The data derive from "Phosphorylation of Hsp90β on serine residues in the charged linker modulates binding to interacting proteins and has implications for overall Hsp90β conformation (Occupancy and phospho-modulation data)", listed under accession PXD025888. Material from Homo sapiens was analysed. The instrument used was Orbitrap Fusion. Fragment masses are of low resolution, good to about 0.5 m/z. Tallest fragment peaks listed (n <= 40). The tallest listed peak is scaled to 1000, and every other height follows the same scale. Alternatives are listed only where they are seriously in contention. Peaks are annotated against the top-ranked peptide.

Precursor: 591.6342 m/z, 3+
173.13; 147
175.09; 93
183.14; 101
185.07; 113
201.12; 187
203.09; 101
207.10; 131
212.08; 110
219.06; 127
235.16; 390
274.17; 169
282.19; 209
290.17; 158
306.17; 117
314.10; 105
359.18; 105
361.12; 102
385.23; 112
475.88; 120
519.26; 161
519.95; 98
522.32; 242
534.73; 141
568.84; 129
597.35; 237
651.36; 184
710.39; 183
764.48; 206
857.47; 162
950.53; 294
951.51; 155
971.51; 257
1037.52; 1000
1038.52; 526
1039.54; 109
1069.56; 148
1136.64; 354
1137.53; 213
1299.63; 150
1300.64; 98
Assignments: 185.07: y1 +R(+10) | 385.23: y3 +VT | 522.32: y4 +H | 651.36: y5 +E | 764.48: y6 +L | 950.53: y8 +GE | 475.88: y8 2+ | 1037.52: y9 +S | 519.26: y9 2+ | 1136.64: y10 +V | 568.84: y10 2+ | 1299.63: y11 +Y | 201.12: b2 +IS | 183.14: b2-H2O | 314.10: b3-H2O | 173.13: a2 | 951.51: y8 isotope | 1038.52: y9 isotope | 1137.53: y10 isotope | 1300.64: y11 isotope
Rank 1: ISMAAYVSGELEHVTR(+10), 99%
PTMs: a heavy SILAC label on R16
Molecular formula: C70[13C]6H123N17[15N]4O25S
Mass error: +0.3 ppm
Share of listed intensity explained: 59%
Source protein: ATP-dependent 6-phosphofructokinase, liver type (PFKL, P17858)
Residues: 756-771
Taxon: Homo sapiens
Measured neutral mass: 1771.881 Da
Residues whose order the peaks leave open: I1-S2, M3-A5, G9-E10, V14-T15